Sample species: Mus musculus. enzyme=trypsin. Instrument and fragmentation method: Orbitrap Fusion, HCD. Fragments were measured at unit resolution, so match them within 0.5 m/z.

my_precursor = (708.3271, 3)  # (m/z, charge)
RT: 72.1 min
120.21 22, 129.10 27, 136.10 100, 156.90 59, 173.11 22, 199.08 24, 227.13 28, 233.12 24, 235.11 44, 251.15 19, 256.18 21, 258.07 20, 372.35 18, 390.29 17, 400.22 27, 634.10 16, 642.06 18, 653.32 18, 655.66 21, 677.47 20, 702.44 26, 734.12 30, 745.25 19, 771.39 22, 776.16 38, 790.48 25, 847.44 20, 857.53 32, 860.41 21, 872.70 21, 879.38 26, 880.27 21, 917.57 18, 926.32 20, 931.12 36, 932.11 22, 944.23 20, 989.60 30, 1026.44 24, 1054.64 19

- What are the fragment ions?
  400.22 -> y3; 917.57 -> y7; 1054.64 -> y8; 653.32 -> y10++; 776.16 -> y12++; 857.53 -> y13++; 931.12 -> y14++; 677.47 -> b10++; 235.11 -> a2; 702.44 -> p-H2O+++; 120.21 -> Imm-F; 136.10 -> Imm-Y

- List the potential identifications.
  VYFYMDSYHFEQLPQR
Assignment confidence: 99%